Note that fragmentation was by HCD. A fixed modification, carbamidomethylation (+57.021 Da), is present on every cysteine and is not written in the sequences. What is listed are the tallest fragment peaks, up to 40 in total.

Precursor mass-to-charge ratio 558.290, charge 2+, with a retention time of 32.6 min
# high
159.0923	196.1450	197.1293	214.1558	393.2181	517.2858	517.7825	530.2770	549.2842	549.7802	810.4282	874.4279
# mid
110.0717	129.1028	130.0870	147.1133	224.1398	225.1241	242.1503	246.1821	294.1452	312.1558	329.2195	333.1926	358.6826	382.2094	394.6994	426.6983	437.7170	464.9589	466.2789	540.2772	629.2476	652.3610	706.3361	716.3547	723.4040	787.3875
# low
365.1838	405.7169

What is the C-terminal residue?
Lysine (K)

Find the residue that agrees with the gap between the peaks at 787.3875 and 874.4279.
It works out to 87.0404, which fits serine (S) (residue mass 87.0320).

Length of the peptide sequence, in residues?
9 residues long.

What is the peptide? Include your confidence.
* QLSAWHM[Oxidation]VK (0.99)

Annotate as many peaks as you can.
| m/z | ion |
|---|---|
| 147.1133 | y1 |
| 246.1821 | y2 |
| 393.2181 | y3 |
| 530.2770 | y4 |
| 716.3547 | y5 |
| 358.6826 | y5 2+ |
| 787.3875 | y6 |
| 874.4279 | y7 |
| 437.7170 | y7 2+ |
| 242.1503 | b2 |
| 129.1028 | y1-H2O |
| 130.0870 | y1-NH3 |
| 329.2195 | y3-CH4SO |
| 466.2789 | y4-CH4SO |
| 652.3610 | y5-CH4SO |
| 810.4282 | y7-CH4SO |
| 405.7169 | y7-CH4SO 2+ |
| 224.1398 | b2-H2O |
| 225.1241 | b2-NH3 |
| 312.1558 | b3-NH3 |
| 382.2094 | b4-H2O |
| 706.3361 | b6-NH3 |
| 426.6983 | b7-H2O 2+ |
| 214.1558 | a2 |
| 549.2842 | prec-H2O 2+ |
| 549.7802 | prec-NH3 2+ |
| 110.0717 | H immonium |
| 159.0923 | W immonium |

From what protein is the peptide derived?
E3 ubiquitin-protein ligase RNF135 (RNF135, Q8IUD6), residues 356 to 364.

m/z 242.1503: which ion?
Ion: b2. m/z: 242.1503. Corresponds to the first 2 residues (QL), charge 1+.

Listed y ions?
y1, y2, y3, y4, y5, y6 and y7.